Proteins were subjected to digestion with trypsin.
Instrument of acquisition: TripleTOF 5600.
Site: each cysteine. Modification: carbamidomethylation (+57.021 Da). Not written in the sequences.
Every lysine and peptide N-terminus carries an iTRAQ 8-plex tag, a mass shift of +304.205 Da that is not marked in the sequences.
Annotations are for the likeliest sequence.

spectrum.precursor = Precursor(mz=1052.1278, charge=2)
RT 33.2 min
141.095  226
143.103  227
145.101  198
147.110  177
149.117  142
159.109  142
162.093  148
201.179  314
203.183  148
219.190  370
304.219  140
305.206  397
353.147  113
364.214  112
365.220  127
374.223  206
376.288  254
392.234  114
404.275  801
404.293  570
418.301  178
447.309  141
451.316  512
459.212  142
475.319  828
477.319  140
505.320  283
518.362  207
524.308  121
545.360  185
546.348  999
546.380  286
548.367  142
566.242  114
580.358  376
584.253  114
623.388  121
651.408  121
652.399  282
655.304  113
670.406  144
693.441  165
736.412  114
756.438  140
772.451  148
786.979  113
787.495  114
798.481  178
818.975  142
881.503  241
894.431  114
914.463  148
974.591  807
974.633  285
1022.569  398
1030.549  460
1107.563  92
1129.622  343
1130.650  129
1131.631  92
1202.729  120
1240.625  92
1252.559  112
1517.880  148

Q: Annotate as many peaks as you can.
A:
  451.316 y1 +K
  580.358 y2 +E
  693.441 y3 +L
  974.633 y6 +PAL
  1202.729 y8 +EV
  404.275 b1 +V
  475.319 b2 +A
  546.348 b3 +A
  772.451 b5 +PE
  1030.549 b7 +EE
  1129.622 b8 +V
  376.288 a1
  518.362 a3
  524.308 int. PALLE
  584.253 int. PEEEV

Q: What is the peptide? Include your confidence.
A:
* VAAPEEEVPALLEK - very strong, 99%

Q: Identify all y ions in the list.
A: y1, y2, y3, y6 and y8.

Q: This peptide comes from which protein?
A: C2H2-type domain-containing protein (Ahy_A01g002985, A0A445ERZ1), residues 205 to 218 (shared; other genes: 2).